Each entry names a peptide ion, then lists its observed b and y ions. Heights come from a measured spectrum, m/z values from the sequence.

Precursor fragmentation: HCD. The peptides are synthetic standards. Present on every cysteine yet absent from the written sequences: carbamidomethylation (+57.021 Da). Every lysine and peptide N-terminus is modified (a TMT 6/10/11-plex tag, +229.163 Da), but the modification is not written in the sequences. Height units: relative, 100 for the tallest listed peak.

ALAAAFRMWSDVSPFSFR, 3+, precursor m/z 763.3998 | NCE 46
175.119 67 y1
301.207 61 b1
322.187 13 y2
409.219 11 y3
414.291 53 b2
465.790 13 b7(2+)
485.328 78 b3
556.366 100 b4
627.403 86 b5
653.341 25 y5
725.379 96 b11(2+)
740.373 24 y6
774.471 25 b6
774.913 8 b12(2+)
818.429 15 b13(2+)
839.441 72 y7
954.468 8 y8
1041.500 23 y9
1227.579 24 y10
1358.620 13 y11
1449.751 8 b11

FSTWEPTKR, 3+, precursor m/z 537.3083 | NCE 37
175.119 23 y1
266.692 2 y2(2+)
365.742 100 y4(2+)
377.239 11 b1
430.264 2 y5(2+)
464.271 8 b2
523.303 11 y6(2+)
565.318 30 b3
573.827 4 y7(2+)
617.343 12 y8(2+)
633.424 1 y3
718.403 14 b8(2+)
730.477 12 y4
751.398 21 b4
859.520 3 y5
880.440 30 b5
1045.599 3 y6
1078.541 3 b7
1146.647 1 y7
1233.679 2 y8

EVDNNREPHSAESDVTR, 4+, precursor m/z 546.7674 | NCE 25
375.235 5 y3
440.888 25 b9(3+)
469.899 25 b10(3+)
493.578 15 b11(3+)
536.592 20 b12(3+)
537.921 20 y14(3+)
543.773 100 b7(2+)
549.762 60 y10(2+)
565.603 5 b13(3+)
573.308 15 b3
577.294 20 y5
592.299 5 b8(2+)
603.945 15 b14(3+)
660.828 25 b9(2+)
706.337 20 y6
777.374 15 y7
864.406 20 y8

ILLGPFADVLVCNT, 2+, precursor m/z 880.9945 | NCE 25
234.108 16 y2
343.254 8 b1
394.139 89 y3
456.338 11 b2
493.208 20 y4
569.422 26 b3
606.292 10 y5
626.444 15 b4
705.360 2 y6
870.565 10 b6
941.602 15 b7
1056.629 52 b8
1155.698 54 b9
1268.782 72 b10
1367.850 100 b11
1527.881 15 b12

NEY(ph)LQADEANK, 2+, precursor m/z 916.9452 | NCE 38
344.213 83 b1
376.276 80 y1
473.256 100 b2
490.319 68 y2
561.356 72 y3
690.398 94 y4
716.285 66 b3
805.425 40 y5
829.369 45 b4
876.462 67 y6
957.428 53 b5
1004.521 35 y7
1028.465 22 b6
1117.605 24 y8
1143.492 61 b7
1272.535 18 b8
1343.572 9 b9
1360.635 18 y9
1457.615 11 b10